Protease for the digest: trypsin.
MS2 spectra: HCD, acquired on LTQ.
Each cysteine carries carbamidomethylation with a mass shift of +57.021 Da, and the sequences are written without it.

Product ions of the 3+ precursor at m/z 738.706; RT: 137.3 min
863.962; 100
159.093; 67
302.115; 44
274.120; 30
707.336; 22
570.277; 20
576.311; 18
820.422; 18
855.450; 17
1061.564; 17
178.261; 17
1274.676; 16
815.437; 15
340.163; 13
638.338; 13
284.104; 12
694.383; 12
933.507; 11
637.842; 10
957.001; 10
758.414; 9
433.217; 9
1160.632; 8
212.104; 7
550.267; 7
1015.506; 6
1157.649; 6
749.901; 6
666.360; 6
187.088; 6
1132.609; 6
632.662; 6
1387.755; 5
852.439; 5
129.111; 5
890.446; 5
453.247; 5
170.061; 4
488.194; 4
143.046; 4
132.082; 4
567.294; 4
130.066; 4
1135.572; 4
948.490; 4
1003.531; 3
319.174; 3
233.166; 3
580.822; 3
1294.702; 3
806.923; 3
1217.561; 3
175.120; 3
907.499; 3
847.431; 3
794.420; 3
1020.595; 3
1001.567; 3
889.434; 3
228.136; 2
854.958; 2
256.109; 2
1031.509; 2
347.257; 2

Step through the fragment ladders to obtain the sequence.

The precursor is at m/z 738.706, its charge is 3+, and its neutral mass is 2213.096 Da.

y ladder from the C-terminus, baseline water + proton = 19.018:
y1 175.120: +156.102 = R
y3 319.174: +144.054 = a gap that could be G + S
y4 433.217: +114.043 = N
y5 570.277: +137.060 = H
y6 707.336: +137.059 = H
y7 820.422: +113.086 = L/I
y8 933.507: +113.085 = L/I
y9 1061.564: +128.057 = Q
y10 1160.632: +99.068 = V
y11 1274.676: +114.044 = N
y12 1387.755: +113.079 = L/I
Beyond the last y ion, up to the whole peptide (MH+): 826.35 = an unread stretch

In the b series, reading runs from the N-terminus and begins at a proton (1.007):
b2 302.115: +301.108 = a gap that could be D + W
b3 488.194: +186.079 = W

b 488.194 plus y 1387.755 differs from the neutral mass plus two protons by 339.16 = an unread stretch

Result: <301.108>W<339.16>LNVQLLHHN<144.054>R, incomplete where a mass is shown. L = Leu or Ile.

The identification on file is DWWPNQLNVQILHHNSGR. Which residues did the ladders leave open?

The gap of 301.108 is DW, calculated 301.106.
The gap of 339.16 is PNQ, calculated 339.154.
The gap of 144.054 is SG, calculated 144.053.
The peptide's calculated mass is 2213.088 Da.

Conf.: 99%
What each peak is: y15++ 863.962, Imm-W 159.093, b2 302.115, a2 274.120, y6 707.336, y5 570.277, y15+++ 576.311, y7 820.422, y15-NH3++ 855.450, y9 1061.564, y11 1274.676, y14++ 815.437, int PNQ 340.163, y16+++ 638.338, b2-H2O 284.104, y12++ 694.383, y8 933.507, y11++ 637.842, y16++ 957.001, y13++ 758.414, y4 433.217, y10 1160.632, int PN 212.104, y13-NH3++ 749.901, int PNQLNV 666.360, y12 1387.755, int PNQL 453.247, b3 488.194, int PNQLN 567.294, y16-NH3++ 948.490, y3 319.174, y10++ 580.822, y14-NH3++ 806.923, y1 175.120, int LN 228.136, y15-H2O++ 854.958